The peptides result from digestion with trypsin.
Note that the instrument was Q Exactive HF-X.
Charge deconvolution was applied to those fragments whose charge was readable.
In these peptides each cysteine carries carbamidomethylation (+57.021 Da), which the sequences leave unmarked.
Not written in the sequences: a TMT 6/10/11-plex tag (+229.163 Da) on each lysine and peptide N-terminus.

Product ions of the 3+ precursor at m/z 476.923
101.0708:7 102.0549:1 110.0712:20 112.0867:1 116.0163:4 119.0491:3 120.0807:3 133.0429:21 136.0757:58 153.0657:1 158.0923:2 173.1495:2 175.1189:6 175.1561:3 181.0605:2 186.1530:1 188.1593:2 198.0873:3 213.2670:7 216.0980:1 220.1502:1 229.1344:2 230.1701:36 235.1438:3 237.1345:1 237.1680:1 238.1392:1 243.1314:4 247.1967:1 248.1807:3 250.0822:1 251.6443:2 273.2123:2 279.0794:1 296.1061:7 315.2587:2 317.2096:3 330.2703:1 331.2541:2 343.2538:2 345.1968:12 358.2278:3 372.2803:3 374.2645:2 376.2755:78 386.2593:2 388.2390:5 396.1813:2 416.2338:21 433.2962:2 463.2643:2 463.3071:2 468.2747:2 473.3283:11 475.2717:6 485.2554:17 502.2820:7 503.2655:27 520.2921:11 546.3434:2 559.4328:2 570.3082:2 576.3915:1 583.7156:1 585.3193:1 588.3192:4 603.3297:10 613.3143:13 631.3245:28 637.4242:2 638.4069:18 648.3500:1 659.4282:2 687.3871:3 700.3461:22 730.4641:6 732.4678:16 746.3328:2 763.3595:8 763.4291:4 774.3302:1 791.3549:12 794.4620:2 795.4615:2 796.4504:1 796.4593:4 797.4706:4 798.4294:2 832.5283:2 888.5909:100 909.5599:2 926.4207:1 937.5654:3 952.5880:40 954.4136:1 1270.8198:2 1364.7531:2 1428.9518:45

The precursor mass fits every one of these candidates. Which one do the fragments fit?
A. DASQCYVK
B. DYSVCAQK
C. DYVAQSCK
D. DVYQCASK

Option A. Ion matches (b and y): 8 for A, 2 for B, 2 for C and 3 for D.

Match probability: 0.99
Peak annotations: {"immonium Q": 101.0708, "immonium C(cam)": 133.0429, "immonium Y": 136.0757, "intact tag": 230.1701, "b1": 345.1968, "y1": 376.2755, "a2": 388.2390, "b2": 416.2338, "a3": 475.2717, "b3-H2O": 485.2554, "b3": 503.2655, "a4": 603.3297, "b4-H2O": 613.3143, "b4": 631.3245, "y3": 638.4069, "a5": 763.3595, "b5-NH3": 774.3302, "b5": 791.3549, "a6": 926.4207, "b6": 954.4136}